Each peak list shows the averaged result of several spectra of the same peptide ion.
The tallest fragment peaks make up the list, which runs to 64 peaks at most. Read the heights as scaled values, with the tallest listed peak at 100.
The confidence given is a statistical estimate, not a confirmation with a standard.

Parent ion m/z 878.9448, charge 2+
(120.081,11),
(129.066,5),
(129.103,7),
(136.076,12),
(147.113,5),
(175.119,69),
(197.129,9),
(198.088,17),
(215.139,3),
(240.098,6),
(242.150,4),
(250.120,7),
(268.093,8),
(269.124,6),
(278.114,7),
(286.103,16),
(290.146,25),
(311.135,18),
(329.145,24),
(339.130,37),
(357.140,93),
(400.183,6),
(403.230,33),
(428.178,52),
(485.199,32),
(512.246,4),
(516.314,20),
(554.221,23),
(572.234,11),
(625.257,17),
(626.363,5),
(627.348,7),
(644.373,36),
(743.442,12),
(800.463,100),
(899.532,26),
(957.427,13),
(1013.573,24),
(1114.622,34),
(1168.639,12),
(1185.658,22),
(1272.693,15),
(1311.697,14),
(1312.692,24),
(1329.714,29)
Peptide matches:
#1 Q[Gln->pyro-Glu]SSAAGSATNVGVQILDR [secure]
Modifications: cyclisation to pyroglutamate on Q1; Formula: C72H121N23O28; Calculated monoisotopic mass: 1755.8751 Da; Backbone bonds with an ion: 15 of 17; Protein match: Type-1 fimbrial protein, A chain (fimA, P04128); Location: 112-129; Residues the ladder does not order: Q1-S3
Assigned peaks: y(1)+ +R (175.119), y(2)+ +D (290.146), y(3)+ +L (403.230), y(4)+ +I (516.314), y(5)+ +Q (644.373), y(6)+ +V (743.442), y(7)+ +G (800.463), y(8)+ +V (899.532), y(9)+ +N (1013.573), y(10)+ +T (1114.622), y(11)+ +A (1185.658), y(12)+ +S (1272.693), y(13)+ +G (1329.714), b(3)+ +Q[Gln->pyro-Glu]SS (286.103), b(4)+ +A (357.140), b(5)+ +A (428.178), b(6)+ +G (485.199), b(7)+ +S (572.234), b(11)+ (957.427), y(5)-H2O+ (626.363), y(5)-NH3+ (627.348), y(11)-NH3+ (1168.639), y(13)-H2O+ (1311.697), y(13)-NH3+ (1312.692), b(3)-H2O+ (268.093), b(4)-H2O+ (339.130), b(7)-H2O+ (554.221), b(8)-H2O+ (625.257), a(4)+ (329.145), a(5)+ (400.183), internal-AG (129.066), internal-QI (242.150)

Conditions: Derived from Escherichia coli. The experiment used HCD for fragmentation.